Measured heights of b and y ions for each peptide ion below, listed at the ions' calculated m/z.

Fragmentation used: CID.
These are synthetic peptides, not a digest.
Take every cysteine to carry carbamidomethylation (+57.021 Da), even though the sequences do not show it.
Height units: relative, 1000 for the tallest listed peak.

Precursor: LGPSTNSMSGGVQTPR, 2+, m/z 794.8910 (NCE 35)
268.166 9 b3
272.172 92 y2
355.198 13 b4
373.219 119 y3
401.214 7 y8 2+
456.245 12 b5
501.278 151 y4
510.251 3 y10 2+
567.272 3 y11 2+
570.288 32 b6
600.346 65 y5
617.796 7 y12 2+
657.320 89 b7
657.368 89 y6
661.312 13 y13 2+
709.838 1000 y14 2+
714.389 228 y7
738.349 217 y15 2+
788.361 14 b8
801.421 335 y8
875.393 36 b9
932.414 180 b10
932.462 180 y9
989.436 15 b11
1019.494 248 y10
1088.504 93 b12
1133.537 219 y11
1216.563 102 b13
1234.584 99 y12
1317.610 77 b14
1321.616 35 y13
1414.663 4 b15
1418.669 4 y14

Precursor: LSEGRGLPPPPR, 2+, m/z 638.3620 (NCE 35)
201.123 8 b2
272.172 55 y2
357.201 12 b7 2+
367.221 19 y7 2+
369.224 83 y3
387.187 14 b4
405.727 174 b8 2+
445.272 56 y8 2+
454.253 240 b9 2+
466.277 128 y4
473.783 1000 y9 2+
502.780 194 b10 2+
538.304 133 y10 2+
543.289 211 b5
551.306 35 b11 2+
563.330 984 y5
581.820 65 y11 2+
600.310 97 b6
676.414 79 y6
713.394 520 b7
733.436 415 y7
810.447 128 b8
889.537 12 y8
907.500 115 b9
946.558 4 y9
1004.552 57 b10
1075.601 5 y10
1101.605 116 b11
1162.633 1 y11

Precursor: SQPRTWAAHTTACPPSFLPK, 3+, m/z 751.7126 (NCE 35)
235.130 8 b4 2+
244.166 148 y2
252.663 11 y4 2+
285.653 17 b5 2+
296.179 16 y5 2+
313.151 16 b3
357.250 65 y3
393.231 85 y7 2+
414.212 49 b7 2+
469.252 51 b4
473.247 64 y8 2+
504.318 203 y4
518.260 348 b9 2+
568.783 375 b10 2+
570.299 76 b5
591.350 39 y5
609.813 60 y11 2+
619.307 196 b11 2+
654.826 323 b12 2+
678.342 159 y12 2+
688.403 199 y6
734.841 1000 b13 2+
756.379 11 b6
783.368 30 b14 2+
785.456 649 y7
827.416 95 b7
831.894 71 b15 2+
842.419 32 y15 2+
875.410 67 b16 2+
892.943 18 y16 2+
898.453 352 b8
945.486 333 y8
948.944 122 b17 2+
970.994 83 y17 2+
1016.523 286 y9
1019.520 194 y18 2+
1035.512 197 b9
1054.013 59 b19 2+
1083.549 131 y19 2+
1117.571 275 y10
1136.560 13 b10
1218.619 188 y11
1237.607 10 b11
1308.644 27 b12
1355.678 64 y12
1468.675 17 b13

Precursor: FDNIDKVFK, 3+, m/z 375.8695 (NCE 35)
147.113 59 y1
197.128 16 y3 2+
261.176 211 y4 2+
263.103 133 b2
294.181 72 y2
318.689 99 y5 2+
367.179 126 b6 2+
393.250 87 y3
416.714 42 b7 2+
432.253 419 y7 2+
489.766 1000 y8 2+
490.230 590 b4
490.248 590 b8 2+
521.345 44 y4
605.257 65 b5
636.372 58 y5
733.352 10 b6
749.456 11 y6
832.420 27 b7
863.499 1 y7

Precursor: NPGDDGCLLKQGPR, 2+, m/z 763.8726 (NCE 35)
269.124 49 b3
272.172 48 y2
329.193 138 y3
384.151 67 b4
406.261 12 y7 2+
457.252 198 y4
486.276 24 y8 2+
499.178 152 b5
514.787 127 y9 2+
556.200 34 b6
572.301 281 y10 2+
585.347 263 y5
628.290 30 b12 2+
629.814 324 y11 2+
658.325 473 y12 2+
698.431 208 y6
706.851 1000 y13 2+
716.230 32 b7
811.515 76 y7
829.315 27 b8
942.399 66 b9
971.545 47 y8
1028.567 460 y9
1070.494 49 b10
1143.594 201 y10
1198.552 42 b11
1255.574 32 b12
1258.621 94 y11
1315.642 57 y12
1352.626 23 b13

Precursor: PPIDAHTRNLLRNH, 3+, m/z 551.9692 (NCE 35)
156.077 4 y1
195.113 8 b2
270.120 4 y2
270.156 4 y4 2+
308.197 11 b3
316.164 3 b6 2+
423.224 110 b4
426.221 9 y3
444.738 26 b8 2+
461.770 26 y7 2+
494.261 28 b5
512.294 43 y8 2+
539.305 74 y4
558.301 9 b10 2+
580.823 33 y9 2+
614.844 16 b11 2+
616.342 178 y10 2+
631.320 9 b6
652.389 22 y5
673.855 347 y11 2+
692.894 45 b12 2+
730.397 303 y12 2+
732.367 8 b7
749.916 73 b13 2+
766.432 20 y6
778.924 1000 y13 2+
888.469 1 b8
922.533 2 y7
1002.512 2 b9
1115.596 1 b10
1228.680 1 b11

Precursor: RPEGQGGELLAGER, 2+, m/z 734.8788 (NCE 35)
254.161 272 b2
304.162 32 y2
341.667 11 b7 2+
361.183 60 y3
383.204 333 b3
406.188 11 b8 2+
432.220 91 y4
440.225 100 b4
462.730 49 b9 2+
515.270 12 y10 2+
519.272 80 b10 2+
545.304 202 y5
554.791 121 b11 2+
568.284 127 b5
583.302 55 b12 2+
608.302 31 y12 2+
625.305 99 b6
647.823 52 b13 2+
656.828 147 y13 2+
658.388 683 y6
682.327 122 b7
787.431 36 y7
811.369 534 b8
844.452 58 y8
901.474 143 y9
924.453 250 b9
1029.532 33 y10
1037.537 338 b10
1086.554 1000 y11
1108.575 416 b11
1165.596 132 b12
1215.596 407 y12
1294.639 497 b13
1312.649 460 y13

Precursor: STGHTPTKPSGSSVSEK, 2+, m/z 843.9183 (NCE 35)
276.155 12 y2
363.187 62 y3
383.167 70 b4
439.217 51 y9 2+
462.256 26 y4
484.215 357 b5
497.751 6 b10 2+
526.262 11 b11 2+
549.288 39 y5
602.314 14 y12 2+
613.294 9 b13 2+
636.320 13 y6
652.838 43 y13 2+
662.828 49 b14 2+
682.315 26 b7
693.341 39 y7
721.368 89 y14 2+
749.878 172 y15 2+
770.866 220 b16 2+
780.373 59 y8
810.410 122 b8
877.426 471 y9
994.495 22 b10
1005.521 63 y10
1051.517 19 b11
1106.569 29 y11
1138.549 22 b12
1203.622 1000 y12
1225.581 15 b13
1304.669 180 y13
1324.649 145 b14
1411.681 19 b15
1441.728 4 y14
1540.724 32 b16

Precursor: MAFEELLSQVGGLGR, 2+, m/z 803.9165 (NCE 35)
232.140 40 y2
345.224 26 y3
350.153 16 b3
387.217 3 y8 2+
402.246 186 y4
459.267 604 y5
479.196 32 b4
500.301 7 y10 2+
558.336 465 y6
608.238 89 b5
629.344 43 y12 2+
686.394 888 y7
702.878 113 y13 2+
721.323 227 b6
738.396 36 y14 2+
773.426 1000 y8
834.407 414 b7
886.510 353 y9
921.439 497 b8
999.595 186 y10
1049.497 289 b9
1128.637 135 y11
1148.566 492 b10
1205.587 154 b11
1257.680 47 y12
1262.609 58 b12
1375.693 246 b13
1404.748 21 y13
1432.714 47 b14

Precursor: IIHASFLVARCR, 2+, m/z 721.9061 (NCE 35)
227.175 27 b2
335.150 168 y2
335.190 168 b6 2+
364.234 594 b3
435.271 201 b4
441.266 43 b8 2+
461.258 73 y7 2+
491.251 68 y3
504.774 119 y8 2+
522.303 182 b5
540.293 177 y9 2+
554.835 103 b10 2+
562.288 142 y4
608.822 1000 y10 2+
661.356 172 y5
665.364 477 y11 2+
669.372 313 b6
774.440 137 y6
782.456 294 b7
881.524 227 b8
921.509 189 y7
952.561 117 b9
1008.541 261 y8
1079.578 162 y9
1108.663 205 b10
1216.637 59 y10
1268.693 231 b11

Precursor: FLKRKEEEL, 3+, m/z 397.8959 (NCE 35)
132.102 96 y1
195.131 7 b3 2+
261.145 108 y2
261.160 108 b2
273.182 3 b4 2+
324.166 20 y5 2+
337.229 16 b5 2+
389.255 143 b3
401.750 10 b6 2+
402.217 1 y6 2+
466.264 451 y7 2+
466.272 451 b7 2+
519.230 5 y4
522.806 331 y8 2+
530.793 1000 b8 2+
545.356 6 b4
647.325 76 y5
673.451 5 b5
802.493 4 b6
803.426 1 y6

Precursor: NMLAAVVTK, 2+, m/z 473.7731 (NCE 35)
147.113 7 y1
246.091 372 b2
248.160 28 y2
259.171 1 y5 2+
347.229 47 y3
351.231 12 y7 2+
359.175 355 b3
416.752 36 y8 2+
430.212 121 b4
446.297 67 y4
501.249 32 b5
517.334 177 y5
588.372 610 y6
600.317 37 b6
699.386 30 b7
701.456 1000 y7
800.433 20 b8
832.496 6 y8

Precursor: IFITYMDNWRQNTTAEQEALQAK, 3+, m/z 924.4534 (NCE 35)
261.160 13 b2
330.190 11 y6 2+
346.208 39 y3
374.244 89 b3
394.219 34 y7 2+
459.293 70 y4
475.292 72 b4
494.259 80 y9 2+
530.330 72 y5
595.307 86 y11 2+
638.355 211 b5
652.328 86 y12 2+
659.372 132 y6
716.357 83 y13 2+
734.856 308 b11 2+
769.395 215 b6
787.431 198 y7
791.877 154 b12 2+
794.408 556 y14 2+
842.401 335 b13 2+
884.422 334 b7
887.448 1000 y15 2+
892.925 922 b14 2+
916.473 257 y8
928.443 16 b15 2+
944.469 156 y16 2+
987.511 188 y9
992.965 73 b16 2+
998.465 114 b8
1001.982 400 y17 2+
1056.994 111 b17 2+
1067.503 494 y18 2+
1088.558 197 y10
1121.515 91 b18 2+
1149.034 351 y19 2+
1184.544 107 b9
1189.606 96 y11
1199.558 492 y20 2+
1213.576 171 b20 2+
1256.100 614 y21 2+
1277.605 234 b21 2+
1303.649 141 y12
1329.635 71 y22 2+
1340.646 119 b10
1431.707 74 y13
1468.704 96 b11
1582.747 43 b12
1587.808 32 y14
1683.795 26 b13
1855.880 4 b15
1984.922 3 b16